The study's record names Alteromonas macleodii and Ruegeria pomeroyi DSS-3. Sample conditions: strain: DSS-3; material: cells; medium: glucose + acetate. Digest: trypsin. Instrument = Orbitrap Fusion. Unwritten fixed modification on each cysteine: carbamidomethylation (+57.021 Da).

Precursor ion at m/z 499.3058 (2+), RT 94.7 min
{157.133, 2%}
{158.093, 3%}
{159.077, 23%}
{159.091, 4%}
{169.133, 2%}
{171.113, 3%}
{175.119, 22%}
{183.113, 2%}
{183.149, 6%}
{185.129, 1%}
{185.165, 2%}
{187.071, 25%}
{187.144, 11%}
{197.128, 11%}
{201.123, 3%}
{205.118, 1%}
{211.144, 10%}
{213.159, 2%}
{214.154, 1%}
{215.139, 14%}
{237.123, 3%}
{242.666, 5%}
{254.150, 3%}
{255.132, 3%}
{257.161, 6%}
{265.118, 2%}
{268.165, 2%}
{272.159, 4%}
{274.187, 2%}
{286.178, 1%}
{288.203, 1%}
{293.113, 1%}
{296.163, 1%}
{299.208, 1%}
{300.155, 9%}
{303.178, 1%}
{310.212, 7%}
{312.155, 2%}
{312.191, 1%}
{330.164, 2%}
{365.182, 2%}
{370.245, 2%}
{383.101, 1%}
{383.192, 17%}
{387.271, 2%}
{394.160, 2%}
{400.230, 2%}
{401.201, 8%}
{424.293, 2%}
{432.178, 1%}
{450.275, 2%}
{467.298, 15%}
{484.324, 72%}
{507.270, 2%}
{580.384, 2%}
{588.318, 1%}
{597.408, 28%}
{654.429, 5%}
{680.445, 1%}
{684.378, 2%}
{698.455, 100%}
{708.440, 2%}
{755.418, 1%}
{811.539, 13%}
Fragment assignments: y6+ at 698.455; y4+ at 484.324; y5+ at 597.408; b2+ at 187.071; a2+ at 159.077; y1+ at 175.119; b4-H2O+ at 383.192; y4-NH3+ at 467.298; internal-IT at 215.139; y7+ at 811.539; internal-IT-H2O at 197.128; internal-IT-CO at 187.144; internal-LP at 211.144; b3+ at 300.155; b4+ at 401.201; internal-PLV at 310.212; internal-LP-CO at 183.149; y2-NH3+ at 257.161; y4++ at 242.666; a3+ at 272.159; y1-NH3+ at 158.093; y3+ at 387.271; y2+ at 274.187; internal-AI-CO at 157.133; internal-AIT-H2O at 268.165; y5-NH3+ at 580.384; internal-LV-CO at 185.165; internal-LV at 213.159; y3-NH3+ at 370.245; y6-H2O+ at 680.445; y5++ at 299.208; internal-AI at 185.129; internal-AIT at 286.178; internal-TLP at 312.191
Top candidate: DAITLPLVR 99%
Modifications: none; Elemental formula: C45H80N12O13; Monoisotopic mass: 996.5968 Da; Precursor error: +0.3 ppm; Share of listed intensity explained: 88%; Bond coverage: 7 of 8; Protein match: gamma-glutamyl-gamma-aminobutyrate hydrolase (SPO2837, Q5LPL1); Location: 92-100; Measured neutral mass: 996.597 Da; Order taken from the database: D1-A2